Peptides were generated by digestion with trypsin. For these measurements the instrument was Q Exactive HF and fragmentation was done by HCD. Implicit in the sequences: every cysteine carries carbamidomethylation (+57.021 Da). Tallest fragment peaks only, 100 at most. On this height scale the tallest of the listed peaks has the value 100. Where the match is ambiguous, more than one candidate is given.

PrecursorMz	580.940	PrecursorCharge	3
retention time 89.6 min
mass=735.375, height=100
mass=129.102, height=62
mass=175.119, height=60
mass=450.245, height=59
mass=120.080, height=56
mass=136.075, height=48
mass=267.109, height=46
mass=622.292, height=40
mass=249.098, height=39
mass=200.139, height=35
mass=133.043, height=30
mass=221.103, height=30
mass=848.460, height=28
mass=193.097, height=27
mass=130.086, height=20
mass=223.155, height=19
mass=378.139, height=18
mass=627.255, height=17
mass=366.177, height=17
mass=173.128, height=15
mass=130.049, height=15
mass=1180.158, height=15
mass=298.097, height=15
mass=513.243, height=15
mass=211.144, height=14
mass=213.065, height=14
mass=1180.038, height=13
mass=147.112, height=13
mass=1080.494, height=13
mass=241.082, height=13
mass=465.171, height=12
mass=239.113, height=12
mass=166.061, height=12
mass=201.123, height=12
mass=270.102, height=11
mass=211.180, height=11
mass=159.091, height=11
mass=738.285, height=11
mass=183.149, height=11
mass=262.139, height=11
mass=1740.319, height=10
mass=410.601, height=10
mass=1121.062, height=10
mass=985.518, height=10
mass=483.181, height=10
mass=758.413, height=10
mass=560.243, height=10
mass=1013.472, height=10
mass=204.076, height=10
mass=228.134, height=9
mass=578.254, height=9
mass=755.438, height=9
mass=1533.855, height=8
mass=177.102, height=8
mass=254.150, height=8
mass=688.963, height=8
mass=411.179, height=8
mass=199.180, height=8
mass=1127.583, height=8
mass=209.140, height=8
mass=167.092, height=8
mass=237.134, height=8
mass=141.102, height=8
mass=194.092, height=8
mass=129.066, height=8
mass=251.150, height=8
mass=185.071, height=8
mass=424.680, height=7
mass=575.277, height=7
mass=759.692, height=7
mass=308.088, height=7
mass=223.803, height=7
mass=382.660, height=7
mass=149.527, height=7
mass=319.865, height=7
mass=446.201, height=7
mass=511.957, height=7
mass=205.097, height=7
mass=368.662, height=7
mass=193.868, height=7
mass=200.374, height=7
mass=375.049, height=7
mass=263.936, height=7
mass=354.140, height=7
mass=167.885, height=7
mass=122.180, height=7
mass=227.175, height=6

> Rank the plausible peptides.
EHESLCHILGDFQR
ID confidence: confident, 99%

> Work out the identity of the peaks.
735.38 = y6, 175.12 = y1, 450.25 = y3, 120.08 = imm(F), 267.11 = b2, 622.29 = y5, 249.10 = b2-18, 133.04 = imm(C(cam)), 848.46 = y7, 378.14 = b3-18, 465.17 = b4-18, 239.11 = a2, 738.29 = b6-18, 985.52 = y8, 483.18 = b4, 578.25 = b5-18, 411.18 = internal LCH, 354.14 = internal HES

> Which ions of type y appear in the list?
y1, y3, y5, y6, y7 and y8.